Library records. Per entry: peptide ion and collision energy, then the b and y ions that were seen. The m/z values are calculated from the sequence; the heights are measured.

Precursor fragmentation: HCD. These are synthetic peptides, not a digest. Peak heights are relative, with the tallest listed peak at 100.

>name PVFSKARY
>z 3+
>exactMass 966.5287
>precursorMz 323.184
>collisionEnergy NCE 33
     peak  Peak m/z        RA assignment
        1   182.081         2        y1
        2   197.128        26        b2
        3   269.161         5    y4(2+)
        4   312.677        12    y5(2+)
        5   338.182        10        y2
        6   344.197         5        b3
        7   386.211        18    y6(2+)
        8   409.219        71        y3
        9   431.229         2        b4
       10   435.745         1    y7(2+)
       11   537.314        31        y4
       12   624.346       100        y5
       13   771.415        30        y6

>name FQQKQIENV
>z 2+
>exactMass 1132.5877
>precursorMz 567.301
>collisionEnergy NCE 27
     peak  Peak m/z        RA assignment
        1   118.086        13        y1
        2   232.129        79        y2
        3   276.134       100        b2
        4   330.677         2    b5(2+)
        5   361.172        15        y3
        6   387.219         9    b6(2+)
        7   404.193        23        b3
        8   429.738         3    y7(2+)
        9   451.740        21    b7(2+)
       10   474.256         4        y4
       11   493.767        11    y8(2+)
       12   508.762        41    b8(2+)
       13   532.288        12        b4
       14   602.314         6        y5
       15   660.346        33        b5
       16   730.409        30        y6
       17   773.430        55        b6
       18   858.468        85        y7
       19   902.473        89        b7
       20   986.527         2        y8
       21  1016.516        15        b8

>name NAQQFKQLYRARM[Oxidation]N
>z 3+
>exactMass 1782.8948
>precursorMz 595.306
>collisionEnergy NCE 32
     peak  Peak m/z        RA assignment
        1   133.061         8        y1
        2   186.087        55        b2
        3   280.096        11        y2
        4   314.146        44        b3
        5   332.171         1    y5(2+)
        6   413.703         6    y6(2+)
        7   442.204         7        b4
        8   470.245        10    y7(2+)
        9   534.274        37    y8(2+)
       10   561.291        31    b9(2+)
       11   598.322        34    y9(2+)
       12   639.341         3   b10(2+)
       13   663.336        15        y5
       14   671.856        65   y10(2+)
       15   674.860         1   b11(2+)
       16   735.885       100   y11(2+)
       17   799.915        89   y12(2+)
       18   835.433        11   y13(2+)

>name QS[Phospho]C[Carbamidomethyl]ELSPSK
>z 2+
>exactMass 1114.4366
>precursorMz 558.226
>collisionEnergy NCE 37
     peak  Peak m/z        RA assignment
        1   147.113        24        y1
        2   234.145        30        y2
        3   296.064         3        b2
        4   331.198       100        y3
        5   418.230        65        y4
        6   531.314        21        y5
        7   660.356        14        y6
        8   820.387         5        y7

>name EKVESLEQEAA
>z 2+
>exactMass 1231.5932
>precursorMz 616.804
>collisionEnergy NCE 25
     peak  Peak m/z        RA assignment
        1   161.092        81        y2
        2   258.145        10        b2
        3   290.135        20        y3
        4   357.213        17        b3
        5   408.211         3    b7(2+)
        6   418.193        23        y4
        7   472.240        24    b8(2+)
        8   486.256        43        b4
        9   536.761       100    b9(2+)
       10   547.236        15        y5
       11   572.280        45   b10(2+)
       12   573.288         8        b5
       13   660.320         4        y6
       14   686.372        25        b6
       15   747.352        10        y7
       16   815.415        36        b7
       17   876.395         3        y8
       18   943.473        35        b8
       19   975.463         5        y9
       20  1072.516        63        b9
       21  1143.553         6       b10

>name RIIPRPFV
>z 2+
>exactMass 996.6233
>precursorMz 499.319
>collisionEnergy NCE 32
     peak  Peak m/z        RA assignment
        1   118.086        11        y1
        2   265.155        16        y2
        3   270.192         8        b2
        4   318.719       100    b5(2+)
        5   362.207        63        y3
        6   367.245        11    b6(2+)
        7   383.277        87        b3
        8   440.779        25    b7(2+)
        9   480.329         8        b4
       10   518.309         3        y4
       11   615.361        63        y5
       12   636.430        12        b5
       13   728.445        45        y6
       14   841.529        53        y7

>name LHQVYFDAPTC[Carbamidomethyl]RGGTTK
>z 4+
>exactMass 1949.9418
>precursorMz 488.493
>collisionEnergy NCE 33
     peak  Peak m/z        RA assignment
        1   147.113         7        y1
        2   248.160         3        y2
        3   251.150        16        b2
        4   326.499        11    y9(3+)
        5   379.209        30        b3
        6   390.195         3    y7(2+)
        7   440.719        10    y8(2+)
        8   478.277        30        b4
        9   489.245       100    y9(2+)
       10   524.764        36   y10(2+)
       11   582.277        27   y11(2+)
       12   641.341        17        b5
       13   655.812        11   y12(2+)
       14   779.383         4        y7
       15   788.409         4        b6
       16   880.431         8        y8
       17   903.436         5        b7
       18   977.483         8        y9

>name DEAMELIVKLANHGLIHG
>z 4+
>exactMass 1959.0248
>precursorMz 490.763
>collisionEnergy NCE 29
     peak  Peak m/z        RA assignment
        1   213.098        26        y2
        2   245.077       100        b2
        3   316.114        16        b3
        4   317.177         7    y6(2+)
        5   326.182         5        y3
        6   424.591         8   y12(3+)
        7   439.266         3        y4
        8   462.286        24   y13(3+)
        9   466.259        13    y9(2+)
       10   496.288        11        y5
       11   505.300        27   y14(3+)
       12   530.307        28   y10(2+)
       13   548.980        72   y15(3+)
       14   572.659        97   y16(3+)
       15   579.841        51   y11(2+)
       16   636.383        56   y12(2+)
       17   692.925        48   y13(2+)
       18   747.390         7        y7
       19   757.446        76   y14(2+)
       20   818.427         6        y8
       21   822.966         4   y15(2+)
       22   931.511         8        y9
       23  1059.606         4       y10

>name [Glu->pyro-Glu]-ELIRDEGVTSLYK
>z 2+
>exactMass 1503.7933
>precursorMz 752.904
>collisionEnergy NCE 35
     peak  Peak m/z        RA assignment
        1   147.113        72        y1
        2   310.176       100        y2
        3   338.207         3        b3
        4   369.693         2    b6(2+)
        5   398.203         7    b7(2+)
        6   423.260        14        y3
        7   447.738        10    b8(2+)
        8   494.309         7        b4
        9   498.261        15    b9(2+)
       10   510.292        14        y4
       11   541.777         1   b10(2+)
       12   584.304         2   y10(2+)
       13   609.336        14        b5
       14   611.340        13        y5
       15   738.378        22        b6
       16   767.430         6        y7
       17   795.400        52        b7
       18   894.468        44        b8
       19   896.472         4        y8
       20   995.516        21        b9
       21  1011.499         5        y9
       22  1082.548        74       b10
       23  1195.632        75       b11
       24  1358.695        25       b12

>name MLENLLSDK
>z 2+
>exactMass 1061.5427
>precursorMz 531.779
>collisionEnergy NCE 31
     peak  Peak m/z        RA assignment
        1   147.113         4        y1
        2   245.132        25        b2
        3   262.140         5        y2
        4   349.172        19        y3
        5   374.174         4        b3
        6   462.256        13        y4
        7   466.258         5    y8(2+)
        8   488.217         2        b4
        9   575.340         6        y5
       10   601.301         3        b5
       11   689.383        23        y6
       12   818.425       100        y7
       13   931.509        45        y8